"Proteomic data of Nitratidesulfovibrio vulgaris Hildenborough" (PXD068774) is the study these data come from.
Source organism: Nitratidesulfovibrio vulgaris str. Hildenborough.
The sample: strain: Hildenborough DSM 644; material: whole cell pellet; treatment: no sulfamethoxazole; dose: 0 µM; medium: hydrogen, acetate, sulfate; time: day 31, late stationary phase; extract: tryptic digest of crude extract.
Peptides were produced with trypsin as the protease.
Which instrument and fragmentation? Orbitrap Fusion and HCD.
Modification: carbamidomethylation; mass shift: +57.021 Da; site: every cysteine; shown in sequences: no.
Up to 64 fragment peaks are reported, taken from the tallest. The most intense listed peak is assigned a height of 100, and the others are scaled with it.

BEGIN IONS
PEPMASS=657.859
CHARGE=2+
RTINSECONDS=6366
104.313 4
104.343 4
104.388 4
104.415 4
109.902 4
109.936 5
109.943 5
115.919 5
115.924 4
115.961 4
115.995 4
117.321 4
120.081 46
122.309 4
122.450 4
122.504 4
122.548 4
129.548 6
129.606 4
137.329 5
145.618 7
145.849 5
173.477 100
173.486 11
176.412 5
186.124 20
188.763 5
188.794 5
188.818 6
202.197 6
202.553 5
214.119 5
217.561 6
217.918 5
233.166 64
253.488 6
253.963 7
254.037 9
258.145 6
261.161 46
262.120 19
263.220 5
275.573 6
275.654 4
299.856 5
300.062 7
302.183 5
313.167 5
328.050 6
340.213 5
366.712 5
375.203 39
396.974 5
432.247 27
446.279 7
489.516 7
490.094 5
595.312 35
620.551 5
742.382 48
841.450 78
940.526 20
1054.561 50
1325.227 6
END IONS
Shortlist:
* LFNVVFYGVEK (firm)
Calculated monoisotopic mass: 1313.7020 Da | Explained intensity: 59% | Bonds covered: 6 of 10 | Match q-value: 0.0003 | Species: Nitratidesulfovibrio vulgaris | Observed mass: 1313.703 Da | Residues whose order the peaks leave open: L1-F2, G8-K11
Fragment annotation:
120.081,Imm-F
186.124,internal NV-CO
214.119,internal NV
233.166,a2
258.145,y2-H2O
261.161,b2
262.120,internal FN
375.203,b3
432.247,y4
595.312,y5
742.382,y6
841.450,y7
940.526,y8
1054.561,y9